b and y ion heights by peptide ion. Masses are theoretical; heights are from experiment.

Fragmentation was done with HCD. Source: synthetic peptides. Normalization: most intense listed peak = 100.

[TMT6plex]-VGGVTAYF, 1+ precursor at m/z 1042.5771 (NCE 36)
329.150 6 y2
329.239 56 b1
386.260 32 b2
443.282 100 b3
542.350 61 b4
643.398 56 b5
714.435 28 b6
877.498 6 b7

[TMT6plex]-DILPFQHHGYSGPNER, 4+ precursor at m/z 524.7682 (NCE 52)
175.119 14 y1
304.162 2 y2
330.159 1 y6^2
345.197 100 b1
385.176 1 y10^3
418.204 4 y3
458.281 35 b2
515.257 3 y4
571.365 12 b3
572.279 3 y5
659.311 3 y6
822.374 2 y7
879.396 6 y8
1016.454 3 y9

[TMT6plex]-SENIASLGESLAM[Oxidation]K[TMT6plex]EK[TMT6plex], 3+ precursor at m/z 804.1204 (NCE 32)
317.202 24 b1
376.276 100 y1
431.792 18 y3^2
446.245 41 b2
505.318 53 y2
540.828 29 y5^2
560.288 35 b3
597.370 18 y6^2
640.886 47 y7^2
673.372 53 b4
705.407 12 y8^2
733.918 35 y9^2
744.409 53 b5
790.460 18 y10^2
831.441 47 b6
833.976 29 y11^2
862.576 18 y3
869.495 41 y12^2
926.037 12 y13^2
944.525 29 b7
953.521 24 b14^2
983.058 24 y14^2
1001.547 18 b8
1009.612 18 y4
1018.043 47 b15^2
1047.579 18 y15^2
1080.649 18 y5
1130.589 24 b9
1217.621 12 b10
1280.765 6 y7
1401.742 6 b12

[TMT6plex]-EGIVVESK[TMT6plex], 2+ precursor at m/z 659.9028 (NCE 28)
359.213 72 b1
376.276 24 y1
416.234 30 b2
463.308 89 y2
529.318 100 b3
592.350 62 y3
628.387 74 b4
691.419 80 y4
727.455 46 b5
790.487 69 y5
856.498 36 b6
943.530 9 b7
960.593 41 y7

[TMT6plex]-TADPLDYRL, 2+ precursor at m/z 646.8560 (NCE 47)
132.102 2 y1
288.203 7 y2
331.218 27 b1
340.192 3 y5^2
402.255 23 b2
451.266 71 y3
517.282 100 b3
566.293 2 y4
614.335 8 b4
727.419 3 b5
776.430 19 y6
842.446 9 b6

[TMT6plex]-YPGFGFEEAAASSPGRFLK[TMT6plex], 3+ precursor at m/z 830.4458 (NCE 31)
376.276 6 y1
393.234 54 b1
473.805 3 y6^2
489.360 1 y2
517.321 3 y7^2
560.837 1 y8^2
631.875 1 y10^2
636.428 3 y3
667.393 9 y11^2
694.376 4 b4
731.914 6 y12^2
751.398 3 b5
796.436 1 y13^2
869.970 3 y14^2
898.466 10 b6
927.455 3 b16^2
946.604 4 y6
972.015 3 y16^2
1000.526 6 y17^2
1027.509 3 b7
1033.636 1 y7
1049.052 100 y18^2
1057.531 1 b18^2
1120.668 3 y8
1156.551 4 b8
1191.705 3 y9
1262.742 3 y10
1298.625 1 b10
1369.663 1 b11

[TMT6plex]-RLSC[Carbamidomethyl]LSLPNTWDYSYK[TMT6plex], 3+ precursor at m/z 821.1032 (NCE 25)
376.276 26 y1
386.271 2 b1
395.221 3 y4^2
430.255 2 b5^2
473.771 10 b6^2
530.313 42 b7^2
539.339 24 y2
545.774 2 y6^2
578.839 6 b8^2
626.371 41 y3
635.861 15 b9^2
686.384 36 b10^2
701.846 52 y9^2
758.388 6 y10^2
779.424 34 b11^2
789.434 66 y4
836.938 100 b12^2
859.502 4 b5
904.461 56 y5
918.469 31 b13^2
946.534 8 b6
961.985 19 b14^2
1043.517 7 b15^2
1059.618 48 b7
1090.541 21 y6
1191.588 10 y7
1270.714 5 b9
1305.631 7 y8
1371.762 8 b10
1402.684 21 y9

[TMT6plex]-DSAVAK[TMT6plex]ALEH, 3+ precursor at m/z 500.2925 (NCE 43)
156.077 99 y1
285.119 6 y2
345.197 14 b1
398.203 1 y3
432.229 18 b2
469.241 1 y4
503.266 51 b3
515.818 100 b6^2
551.337 65 b7^2
602.335 38 b4
607.879 15 b8^2
672.400 7 b9^2
673.372 18 b5
897.536 1 y6
1030.630 2 b6

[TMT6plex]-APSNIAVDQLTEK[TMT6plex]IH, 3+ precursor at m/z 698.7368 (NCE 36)
156.077 35 y1
269.161 11 y2
301.207 23 b1
313.713 4 y3^2
378.234 3 y4^2
428.758 10 y5^2
485.292 11 b3
549.329 3 y7^2
599.335 100 b4
606.843 5 y8^2
626.419 13 y3
656.377 5 y9^2
712.419 36 b5
755.461 19 y4
783.456 56 b6
856.509 33 y5
882.525 11 b7
897.502 2 y14^2
913.525 17 b13^2
969.593 15 y6
970.067 7 b14^2
997.552 23 b8
1097.652 5 y7
1125.610 9 b9
1212.679 11 y8
1311.747 5 y9
1382.784 3 y10

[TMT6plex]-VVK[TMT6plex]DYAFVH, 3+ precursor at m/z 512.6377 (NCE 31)
156.077 98 y1
255.145 11 y2
329.239 2 b1
393.286 1 b3^2
402.214 2 y3
450.800 24 b4^2
532.331 14 b5^2
567.850 56 b6^2
636.314 1 y5
641.384 100 b7^2
690.918 51 b8^2

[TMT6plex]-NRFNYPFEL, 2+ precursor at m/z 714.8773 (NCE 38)
132.102 8 y1
261.145 3 y2
344.213 5 b1
381.216 35 b4^2
408.213 5 y3
462.748 42 b5^2
500.314 7 b2
505.266 17 y4
511.274 100 b6^2
584.809 49 b7^2
647.383 4 b3
649.330 61 b8^2
668.329 4 y5
761.426 20 b4
924.489 23 b5
1085.542 2 y8
1168.610 6 b7
1297.653 2 b8

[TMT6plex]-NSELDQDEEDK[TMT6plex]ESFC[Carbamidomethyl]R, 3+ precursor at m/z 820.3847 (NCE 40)
175.119 100 y1
335.150 7 y2
344.213 31 b1
431.245 17 b2
482.218 5 y3
528.279 47 y6^2
560.288 64 b3
569.250 33 y4
585.792 9 y7^2
650.314 6 y8^2
673.372 28 b4
698.293 9 y5
714.835 25 y9^2
788.399 72 b5
836.378 10 y11^2
881.431 13 b11^2
893.891 4 y12^2
916.457 7 b6
945.952 5 b12^2
1031.484 24 b7
1055.551 10 y6
1058.471 7 y15^2
1143.018 10 b15^2
1160.527 7 b8
1170.578 6 y7
1289.569 4 b9
1299.620 3 y8
1404.596 9 b10
1428.663 4 y9
1543.690 3 y10